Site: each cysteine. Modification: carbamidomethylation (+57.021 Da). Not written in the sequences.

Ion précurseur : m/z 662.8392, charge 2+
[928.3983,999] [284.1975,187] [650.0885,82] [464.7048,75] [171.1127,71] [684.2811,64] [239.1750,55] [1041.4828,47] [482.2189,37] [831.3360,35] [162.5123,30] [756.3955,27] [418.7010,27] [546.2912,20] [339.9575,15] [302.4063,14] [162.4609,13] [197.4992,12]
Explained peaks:
482.2189,y3
684.2811,y5
928.3983,y7
464.7048,y7^2+
1041.4828,y8
171.1127,b2
284.1975,b3
Assignment: GLLLPFSDCFR - secure
Modified residues: only the fixed ones; Molecular formula: C61H93N15O16S; Bond coverage: 5 of 10; Observed mass: 1323.664 Da; Cleavage: one end was not made by the enzyme; Residues the ladder does not order: G1-L2, P5-F6, S7-D8, C9-R11

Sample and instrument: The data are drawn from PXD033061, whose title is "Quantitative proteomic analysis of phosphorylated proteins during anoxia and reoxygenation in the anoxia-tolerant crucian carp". Organism of origin: Carassius carassius. Sample conditions: material: brain; extract: phosphopeptides (TiO2 enrichment). The proteins had been digested by trypsin. Instrument for these spectra: Q Exactive.